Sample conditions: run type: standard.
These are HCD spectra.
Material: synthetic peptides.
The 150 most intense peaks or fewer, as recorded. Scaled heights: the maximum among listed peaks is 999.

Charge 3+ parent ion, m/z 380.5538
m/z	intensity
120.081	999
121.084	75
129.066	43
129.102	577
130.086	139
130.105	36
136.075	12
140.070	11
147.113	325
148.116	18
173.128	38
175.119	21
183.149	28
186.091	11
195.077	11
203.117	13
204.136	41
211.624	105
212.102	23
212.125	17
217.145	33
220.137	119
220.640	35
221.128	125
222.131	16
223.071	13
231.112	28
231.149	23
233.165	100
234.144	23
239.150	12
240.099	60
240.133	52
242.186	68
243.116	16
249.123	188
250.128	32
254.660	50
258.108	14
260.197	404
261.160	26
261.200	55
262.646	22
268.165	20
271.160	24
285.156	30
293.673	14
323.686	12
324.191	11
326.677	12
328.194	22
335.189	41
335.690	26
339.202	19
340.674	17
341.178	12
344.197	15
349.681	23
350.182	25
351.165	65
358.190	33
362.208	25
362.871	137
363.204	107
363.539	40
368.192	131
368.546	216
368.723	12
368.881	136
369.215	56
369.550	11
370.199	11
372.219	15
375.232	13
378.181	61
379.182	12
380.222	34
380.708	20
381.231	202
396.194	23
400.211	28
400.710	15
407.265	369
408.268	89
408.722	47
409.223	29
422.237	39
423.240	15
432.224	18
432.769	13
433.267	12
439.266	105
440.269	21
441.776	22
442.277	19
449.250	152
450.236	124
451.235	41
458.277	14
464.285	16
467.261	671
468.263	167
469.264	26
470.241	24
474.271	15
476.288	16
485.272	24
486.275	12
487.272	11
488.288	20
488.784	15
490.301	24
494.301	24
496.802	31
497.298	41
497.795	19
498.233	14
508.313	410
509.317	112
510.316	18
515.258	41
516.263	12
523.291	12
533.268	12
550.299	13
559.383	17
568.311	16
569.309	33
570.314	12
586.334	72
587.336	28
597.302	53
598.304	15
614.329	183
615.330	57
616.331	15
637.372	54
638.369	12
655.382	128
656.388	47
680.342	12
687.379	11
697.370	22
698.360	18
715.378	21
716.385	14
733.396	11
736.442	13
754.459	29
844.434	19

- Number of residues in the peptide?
  It has 9 residues.

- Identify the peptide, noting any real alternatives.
  EQKVFTFLK (confidence 0.99)

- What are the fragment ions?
  147.113 y1+ | 260.197 y2+ | 407.265 y3+ | 204.136 y3++ | 508.313 y4+ | 254.660 y4++ | 655.382 y5+ | 328.194 y5++ | 441.776 y7++ | 258.108 b2+ | 485.272 b4+ | 129.102 y1-H2O+ | 130.086 y1-NH3+ | 242.186 y2-H2O+ | 490.301 y4-H2O+ | 637.372 y5-H2O+ | 736.442 y6-H2O+ | 368.723 y6-H2O++ | 432.769 y7-H2O++ | 496.802 y8-H2O++ | 240.099 b2-H2O+ | 368.192 b3-H2O+ | 467.261 b4-H2O+ | 614.329 b5-H2O+ | 715.378 b6-H2O+ | 358.190 b6-H2O++ | 221.128 int. FT-CO | 231.112 int. FT-H2O | 233.165 int. FL-CO | 249.123 int. FT | 261.160 int. FL | 344.197 int. TFL-H2O | 362.208 int. TFL | 378.181 int. FTF-H2O | 396.194 int. FTF | 476.288 int. KVFT | 120.081 imm(F) | 121.084 imm(F) 13C | 130.105 y1-H2O+ 13C | 148.116 y1+ 13C | 222.131 int. FT-CO 13C | 250.128 int. FT 13C | 261.200 y2+ 13C | 379.182 int. FTF-H2O 13C | 408.268 y3+ 13C | 433.267 y7-H2O++ 13C | 442.277 y7++ 13C | 468.263 b4-H2O+ 13C | 469.264 b4-H2O+ 13C2 | 486.275 b4+ 13C | 509.317 y4+ 13C | 510.316 y4+ 13C2 | 615.330 b5-H2O+ 13C | 616.331 b5-H2O+ 13C2 | 656.388 y5+ 13C | 716.385 b6-H2O+ 13C

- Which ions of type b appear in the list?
  b2 and b4.

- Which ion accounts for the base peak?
  The ion imm(F) accounts for m/z 120.081: the immonium ion of phenylalanine.

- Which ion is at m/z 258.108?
  The annotation at m/z 258.108 is b2+, which stands for the first 2 residues (EQ), charge 1+.